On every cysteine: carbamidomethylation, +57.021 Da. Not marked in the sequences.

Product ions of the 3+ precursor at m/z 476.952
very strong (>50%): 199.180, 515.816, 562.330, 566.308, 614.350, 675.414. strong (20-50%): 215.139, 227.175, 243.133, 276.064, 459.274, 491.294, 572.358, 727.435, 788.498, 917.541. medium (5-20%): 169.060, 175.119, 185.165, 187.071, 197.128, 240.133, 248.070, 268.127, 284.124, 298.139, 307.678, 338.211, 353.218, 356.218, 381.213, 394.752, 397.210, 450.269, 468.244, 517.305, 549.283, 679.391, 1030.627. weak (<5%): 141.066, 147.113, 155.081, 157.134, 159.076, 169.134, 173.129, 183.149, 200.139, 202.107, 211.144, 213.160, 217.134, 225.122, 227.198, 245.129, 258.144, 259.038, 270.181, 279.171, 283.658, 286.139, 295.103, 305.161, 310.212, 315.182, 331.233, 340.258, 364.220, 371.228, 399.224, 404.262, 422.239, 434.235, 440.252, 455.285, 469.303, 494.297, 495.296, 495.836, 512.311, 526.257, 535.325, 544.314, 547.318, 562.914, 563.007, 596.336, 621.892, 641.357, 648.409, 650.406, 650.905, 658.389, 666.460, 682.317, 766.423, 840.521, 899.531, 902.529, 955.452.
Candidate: EGVIIEILASRTK (prob. 99%)
Mods: none; Elemental formula: C63H113N17O20; Backbone bonds with an ion: 11 of 12
Explained peaks: 147.11 y1; 159.08 a2; 169.06 b2-H2O; 185.17 VI-CO internal; 187.07 b2; 199.18 II-CO internal; 213.16 VI internal; 215.14 IE-CO internal; 225.12 IE-H2O internal; 227.18 II internal; 243.13 IE internal; 258.14 a3; 268.13 b3-H2O; 270.18 GVI internal; 286.14 b3; 338.21 y6²⁺; 356.22 IIE internal; 371.23 a4; 381.21 b4-H2O; 394.75 y7²⁺; 399.22 b4; 404.26 y3; 450.27 y8-H2O²⁺; 455.29 VIIE internal; 459.27 y8²⁺; 469.30 IIEI internal; 491.29 y4; 494.30 b5-H2O; 512.31 b5; 515.82 y9²⁺; 544.31 y5-H2O; 562.33 y5; 572.36 y10²⁺; 621.89 y11²⁺; 650.41 y12²⁺; 658.39 y6-NH3; 675.41 y6; 788.50 y7; 899.53 y8-H2O; 917.54 y8; 1030.63 y9

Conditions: The biological source of the sample is Homo sapiens. Conditions of this sample: strain: NB4; material: cells; medium: RPMI-1640; method: label-free nanoLC-MS/MS, Q Exactive, Top10 HCD. Cleavage enzyme: trypsin. These are HCD spectra.